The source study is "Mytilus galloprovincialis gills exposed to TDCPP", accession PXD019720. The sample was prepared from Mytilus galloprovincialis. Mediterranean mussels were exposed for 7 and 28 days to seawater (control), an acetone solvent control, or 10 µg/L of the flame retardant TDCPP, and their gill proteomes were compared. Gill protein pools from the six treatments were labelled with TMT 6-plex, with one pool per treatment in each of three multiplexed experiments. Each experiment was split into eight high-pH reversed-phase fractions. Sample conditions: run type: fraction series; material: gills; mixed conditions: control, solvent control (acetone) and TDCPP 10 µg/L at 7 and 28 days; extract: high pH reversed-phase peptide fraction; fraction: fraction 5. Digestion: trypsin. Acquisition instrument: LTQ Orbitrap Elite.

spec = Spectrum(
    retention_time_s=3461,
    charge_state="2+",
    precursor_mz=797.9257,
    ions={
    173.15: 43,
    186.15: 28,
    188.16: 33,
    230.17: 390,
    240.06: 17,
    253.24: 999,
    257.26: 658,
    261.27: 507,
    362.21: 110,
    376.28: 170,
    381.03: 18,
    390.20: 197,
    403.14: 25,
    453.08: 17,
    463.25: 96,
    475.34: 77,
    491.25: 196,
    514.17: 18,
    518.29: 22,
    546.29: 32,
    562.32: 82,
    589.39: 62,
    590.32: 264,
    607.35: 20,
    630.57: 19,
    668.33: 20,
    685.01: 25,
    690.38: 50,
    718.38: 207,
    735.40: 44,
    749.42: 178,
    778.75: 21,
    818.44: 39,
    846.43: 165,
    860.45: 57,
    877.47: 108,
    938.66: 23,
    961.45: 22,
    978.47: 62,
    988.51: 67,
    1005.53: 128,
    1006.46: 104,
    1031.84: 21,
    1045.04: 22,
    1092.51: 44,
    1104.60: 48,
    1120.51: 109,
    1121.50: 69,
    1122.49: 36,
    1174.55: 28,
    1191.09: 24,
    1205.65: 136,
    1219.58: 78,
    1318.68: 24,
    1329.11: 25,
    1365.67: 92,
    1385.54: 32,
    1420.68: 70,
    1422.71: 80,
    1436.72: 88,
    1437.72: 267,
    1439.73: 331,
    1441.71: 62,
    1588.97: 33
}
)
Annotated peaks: 230.17 is intact tag, 362.21 is a1, 376.28 is y1, 390.20 is b1, 403.14 is int(QC[Carbamidomethyl]N), 463.25 is a2, 475.34 is y2, 491.25 is b2, 562.32 is a3, 589.39 is y3, 590.32 is b3, 690.38 is a4, 718.38 is b4, 749.42 is y4, 818.44 is a5, 846.43 is b5, 860.45 is y5-NH3, 877.47 is y5, 978.47 is a6, 988.51 is y6-NH3, 1005.53 is y6, 1006.46 is b6, 1092.51 is a7, 1104.60 is y7, 1120.51 is b7, 1205.65 is y8, 1219.58 is b8
Shortlist:
  [TMT6plex]-C[Carbamidomethyl]TVQQC[Carbamidomethyl]NVK[TMT6plex]	99%
Elemental formula: C60[13C]8H117N17[15N]2O20S2
Monoisotopic mass: 1593.8373 Da
Precursor mass error: -0.3 ppm
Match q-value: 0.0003
Protein: Uncharacterized protein (MGAL_10B061575, A0A8B6EA84)
Protein positions: 243-251
Measured neutral mass: 1593.837 Da
Order not shown by the fragments: none